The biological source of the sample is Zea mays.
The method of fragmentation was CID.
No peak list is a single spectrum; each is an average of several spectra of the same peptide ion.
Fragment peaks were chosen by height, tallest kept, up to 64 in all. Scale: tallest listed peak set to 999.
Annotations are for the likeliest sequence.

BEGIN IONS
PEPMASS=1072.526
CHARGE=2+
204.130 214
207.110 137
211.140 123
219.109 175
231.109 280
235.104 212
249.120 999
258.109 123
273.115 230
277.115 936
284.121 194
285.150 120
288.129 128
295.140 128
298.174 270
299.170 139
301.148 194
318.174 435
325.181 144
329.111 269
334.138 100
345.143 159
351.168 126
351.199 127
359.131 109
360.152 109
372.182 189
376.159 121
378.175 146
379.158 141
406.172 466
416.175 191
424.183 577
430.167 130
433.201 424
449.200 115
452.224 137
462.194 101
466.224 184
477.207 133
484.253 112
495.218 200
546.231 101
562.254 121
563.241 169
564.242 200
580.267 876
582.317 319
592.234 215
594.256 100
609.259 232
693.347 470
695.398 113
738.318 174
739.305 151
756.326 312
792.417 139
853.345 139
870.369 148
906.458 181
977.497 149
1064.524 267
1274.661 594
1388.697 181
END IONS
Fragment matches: 204.13 is y2+ +GK; 318.17 is y3+ +N; 433.20 is y4+ +D; 580.27 is y5+ +F; 693.35 is y6+ +I; 792.42 is y7+ +V; 906.46 is y8+ +N; 977.50 is y9+ +A; 1064.52 is y10+ +S; 1274.66 is y12+ +PL; 1388.70 is y13+ +N; 277.12 is b2+ +EF; 424.18 is b3+ +F; 495.22 is b4+ +A; 609.26 is b5+ +N; 756.33 is b6+ +F; 870.37 is b7+ +N; 301.15 is y3-NH3+; 416.18 is y4-NH3+; 562.25 is y5-H2O+; 563.24 is y5-NH3+; 406.17 is b3-H2O+; 477.21 is b4-H2O+; 592.23 is b5-NH3+; 738.32 is b6-H2O+; 739.31 is b6-NH3+; 853.35 is b7-NH3+; 249.12 is a2+; 211.14 is internal-PL; 219.11 is internal-FA; 273.12 is internal-SAN; 285.15 is internal-ANV; 295.14 is internal-FF; 298.17 is internal-PLS; 325.18 is internal-NPL; 372.18 is internal-SANV; 376.16 is internal-NFN; 582.32 is internal-PLSANV
Ranked matches: {"EFFANFNPLSANVIFDNGK": "almost certain"}
Elemental formula: C100H142N24O29
Theoretical neutral mass: 2143.0375 Da
Matched intensity: 75%
Backbone bonds with an ion: 15 of 18
Order not shown by the fragments: E1-F2, P8-L9, G18-K19